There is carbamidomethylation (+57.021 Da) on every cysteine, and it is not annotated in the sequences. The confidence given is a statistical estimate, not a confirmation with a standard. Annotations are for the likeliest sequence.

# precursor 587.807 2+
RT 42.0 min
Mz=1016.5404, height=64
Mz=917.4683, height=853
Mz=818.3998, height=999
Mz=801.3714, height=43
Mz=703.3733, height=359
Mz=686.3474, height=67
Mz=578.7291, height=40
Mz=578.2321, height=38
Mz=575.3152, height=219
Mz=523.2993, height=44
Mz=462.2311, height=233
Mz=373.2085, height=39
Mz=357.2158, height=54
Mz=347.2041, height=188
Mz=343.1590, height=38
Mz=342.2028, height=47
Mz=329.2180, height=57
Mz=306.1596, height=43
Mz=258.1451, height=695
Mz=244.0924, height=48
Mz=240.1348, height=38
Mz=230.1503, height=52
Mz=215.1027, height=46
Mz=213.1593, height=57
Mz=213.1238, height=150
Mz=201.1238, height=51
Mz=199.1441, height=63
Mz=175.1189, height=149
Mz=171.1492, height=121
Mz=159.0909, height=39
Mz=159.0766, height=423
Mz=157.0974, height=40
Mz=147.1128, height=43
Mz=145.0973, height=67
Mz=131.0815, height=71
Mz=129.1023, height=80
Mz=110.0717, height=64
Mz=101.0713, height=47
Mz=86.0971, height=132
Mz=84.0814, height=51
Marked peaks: 818.3998 y7; 917.4683 y8; 258.1451 b3; 159.0766 b2; 703.3733 y6; 462.2311 y4; 575.3152 y5; 347.2041 y3; 175.1189 y1; 86.0971 imm. L/I; 171.1492 int. VV-CO; 129.1023 int. GV-CO; 131.0815 a2; 686.3474 y6-NH3; 1016.5404 y9; 199.1441 int. VV; 329.2180 a4; 357.2158 b4; 230.1503 a3; 244.0924 int. DQ; 101.0713 imm. Q; 215.1027 int. VD; 801.3714 y7-NH3; 157.0974 int. GV; 343.1590 int. VDQ; 240.1348 b3-H2O
Putative peptide: TGVVDQIDATR [firm]
Modifications: none
Formula: C48H83N15O19
Calculated mass: 1173.5990 Da
Bonds covered: 8 of 10
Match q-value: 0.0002
Source protein: DNA-directed RNA polymerase subunit beta (rpoB, A0ABX6EIZ4)
Location: 733-743
Residues the ladder does not order: T1-G2, A9-T10

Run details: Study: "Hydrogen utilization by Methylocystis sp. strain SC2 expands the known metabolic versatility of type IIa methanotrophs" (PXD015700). This one is from Methylocystis hydrogenophila. Conditions of this sample: strain: SC2; material: cells. Enzyme: trypsin. Instrument = Q Exactive.